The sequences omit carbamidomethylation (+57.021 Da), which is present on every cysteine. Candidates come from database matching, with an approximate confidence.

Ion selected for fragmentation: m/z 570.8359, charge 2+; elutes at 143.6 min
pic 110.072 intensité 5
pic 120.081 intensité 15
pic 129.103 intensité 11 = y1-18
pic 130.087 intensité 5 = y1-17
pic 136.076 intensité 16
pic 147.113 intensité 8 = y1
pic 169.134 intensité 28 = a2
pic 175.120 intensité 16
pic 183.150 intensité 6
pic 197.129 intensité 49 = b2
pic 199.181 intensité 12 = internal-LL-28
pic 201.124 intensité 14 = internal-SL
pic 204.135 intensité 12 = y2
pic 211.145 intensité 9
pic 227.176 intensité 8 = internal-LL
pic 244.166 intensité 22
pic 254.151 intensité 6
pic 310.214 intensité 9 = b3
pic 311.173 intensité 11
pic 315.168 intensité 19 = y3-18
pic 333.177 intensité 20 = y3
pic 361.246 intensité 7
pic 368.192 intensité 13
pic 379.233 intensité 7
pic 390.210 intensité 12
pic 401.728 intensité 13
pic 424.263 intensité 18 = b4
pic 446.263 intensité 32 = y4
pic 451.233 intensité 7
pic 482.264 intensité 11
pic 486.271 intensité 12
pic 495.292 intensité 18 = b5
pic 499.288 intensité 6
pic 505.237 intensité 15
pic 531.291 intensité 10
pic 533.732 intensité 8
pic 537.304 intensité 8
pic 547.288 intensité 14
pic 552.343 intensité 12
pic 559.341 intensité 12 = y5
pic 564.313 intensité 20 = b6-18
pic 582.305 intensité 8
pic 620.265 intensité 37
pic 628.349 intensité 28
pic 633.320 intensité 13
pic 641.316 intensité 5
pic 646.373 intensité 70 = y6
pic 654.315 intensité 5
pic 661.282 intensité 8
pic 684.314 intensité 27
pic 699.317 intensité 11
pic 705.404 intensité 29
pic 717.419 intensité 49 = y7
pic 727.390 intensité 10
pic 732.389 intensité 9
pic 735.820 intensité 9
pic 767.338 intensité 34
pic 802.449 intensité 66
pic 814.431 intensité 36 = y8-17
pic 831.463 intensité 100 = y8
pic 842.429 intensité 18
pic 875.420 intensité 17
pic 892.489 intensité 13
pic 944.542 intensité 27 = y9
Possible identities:
1. [+26.0157]-LGLNASLLEGK | 0.90
Modifications: an acetaldehyde adduct on the N-terminus
Precursor error: +1.9 ppm
Bond coverage: 9 of 10
Order not fixed by the main ion series: L1-G2

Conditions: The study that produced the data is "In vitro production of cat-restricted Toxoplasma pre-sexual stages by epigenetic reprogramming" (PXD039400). Species in the dataset: Homo sapiens and Toxoplasma gondii RH. Experimental condition: strain: RH AP2XII-1 mAID / AP2XI-2 mAID; material: infected human foreskin fibroblast cells; genotype: AP2XII-1 and AP2XI-2 conditional double knockdown (auxin-inducible degron); treatment: indole-3-acetic acid (AP2 depletion); time: 48 h; medium: DMEM with 10% fetal bovine serum. The sample was digested using trypsin. The data come from Q Exactive HF.